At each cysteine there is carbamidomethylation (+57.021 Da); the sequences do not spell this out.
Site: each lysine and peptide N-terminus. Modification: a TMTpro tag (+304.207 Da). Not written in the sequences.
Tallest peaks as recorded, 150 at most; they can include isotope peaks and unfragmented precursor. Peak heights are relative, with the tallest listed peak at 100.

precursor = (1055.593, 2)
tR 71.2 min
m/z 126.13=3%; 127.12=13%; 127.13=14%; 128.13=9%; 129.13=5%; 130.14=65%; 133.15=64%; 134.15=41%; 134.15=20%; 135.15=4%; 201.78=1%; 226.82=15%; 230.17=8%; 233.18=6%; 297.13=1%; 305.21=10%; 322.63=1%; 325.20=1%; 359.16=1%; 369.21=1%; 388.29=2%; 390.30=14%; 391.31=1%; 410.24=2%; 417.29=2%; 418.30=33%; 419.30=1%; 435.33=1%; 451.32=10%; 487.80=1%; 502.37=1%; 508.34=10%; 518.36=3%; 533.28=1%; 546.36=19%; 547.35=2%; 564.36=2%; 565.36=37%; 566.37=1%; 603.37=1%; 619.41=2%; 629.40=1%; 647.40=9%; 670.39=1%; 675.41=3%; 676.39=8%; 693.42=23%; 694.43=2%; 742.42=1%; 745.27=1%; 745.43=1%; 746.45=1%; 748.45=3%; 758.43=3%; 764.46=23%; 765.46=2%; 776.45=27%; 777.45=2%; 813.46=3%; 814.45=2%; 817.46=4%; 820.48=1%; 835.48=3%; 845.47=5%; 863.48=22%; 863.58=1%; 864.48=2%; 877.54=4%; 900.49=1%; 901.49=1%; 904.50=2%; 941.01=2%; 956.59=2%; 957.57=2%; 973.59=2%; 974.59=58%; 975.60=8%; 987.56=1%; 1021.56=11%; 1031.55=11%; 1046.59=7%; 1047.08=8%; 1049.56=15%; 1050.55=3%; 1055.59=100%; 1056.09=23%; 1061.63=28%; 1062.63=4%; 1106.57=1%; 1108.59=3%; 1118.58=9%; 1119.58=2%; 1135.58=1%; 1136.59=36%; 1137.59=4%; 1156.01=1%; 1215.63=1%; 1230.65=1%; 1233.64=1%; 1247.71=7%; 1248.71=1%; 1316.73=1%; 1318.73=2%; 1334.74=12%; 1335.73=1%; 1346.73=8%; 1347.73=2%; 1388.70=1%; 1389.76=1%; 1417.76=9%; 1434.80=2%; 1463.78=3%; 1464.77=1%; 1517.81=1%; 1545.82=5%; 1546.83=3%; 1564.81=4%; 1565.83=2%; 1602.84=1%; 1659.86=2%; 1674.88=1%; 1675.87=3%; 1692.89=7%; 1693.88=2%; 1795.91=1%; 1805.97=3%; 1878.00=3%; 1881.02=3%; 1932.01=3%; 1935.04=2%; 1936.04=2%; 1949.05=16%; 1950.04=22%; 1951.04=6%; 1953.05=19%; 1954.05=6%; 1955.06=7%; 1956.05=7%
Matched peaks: y1 +K = 451.32, y2 +G = 508.34, y3 +G = 565.36, y4 +Q = 693.42, y5 +A = 764.46, y6 +L = 877.54, y7 +P = 974.59, y7(2+) = 487.80, y8 +S = 1061.63, y9 +W = 1247.71, y10 +S = 1334.74, y11 +E = 1463.78, y12 +T = 1564.81, y13 +Q = 1692.89, b1 +I = 418.30, b2 +Q = 546.36, b3 +T = 647.40, b4 +E = 776.45, b5 +S = 863.48, b6 +W = 1049.56, b7 +S = 1136.59, b8 +P = 1233.64, b9 +L = 1346.73, b10 +A = 1417.76, b11 +Q = 1545.82, b12 +G = 1602.84, b13 +G = 1659.86, y3-18 = 547.35, y4-18 = 675.41, y4-17 = 676.39, y7-17 = 957.57, y10-18 = 1316.73, y13-18 = 1674.88, y13-17 = 1675.87, b3-18 = 629.40, b4-18 = 758.43, b5-18 = 845.47, b6-18 = 1031.55, b7-18 = 1118.58, b8-18 = 1215.63, a1 = 390.30, a2 = 518.36, a3 = 619.41, a4 = 748.45, a5 = 835.48, a6 = 1021.56, a7 = 1108.59, a9 = 1318.73, a10 = 1389.76, parent-18(2+) = 1046.59, parent(2+) = 1055.59, internal-QTE = 359.16, internal-SPLA = 369.21, internal-PLAQ = 410.24, whole tag = 305.21, tag reporter = 126.13, tag reporter = 127.12, tag reporter = 127.13, tag reporter = 128.13, tag reporter = 129.13, tag reporter = 130.14, tag reporter = 133.15, tag reporter = 134.15, tag reporter = 134.15, tag reporter = 135.15, a1+i = 391.31, b1+i = 419.30, y3+i = 566.37, y4+i = 694.43, y5+i = 765.46, b4+i = 777.45, b5+i = 864.48, y7+i = 975.60, b6+i = 1050.55, parent(2+)+i = 1056.09, y8+i = 1062.63, b7-18+i = 1119.58, b7+i = 1137.59, y9+i = 1248.71, y10+i = 1335.73, b9+i = 1347.73, b11+i = 1546.83, y12+i = 1565.83, y13+i = 1693.88
Best match: IQTESWSPLAQGGK (0.99)
Modifications: only the fixed ones
Formula: C82[13C]14H154N20[15N]4O28
Share of listed intensity explained: 83%
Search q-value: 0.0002
Observed mass: 2109.171 Da
Stretches of unproven order: none

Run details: Enzyme: trypsin. Acquisition was done on Orbitrap Fusion Lumos.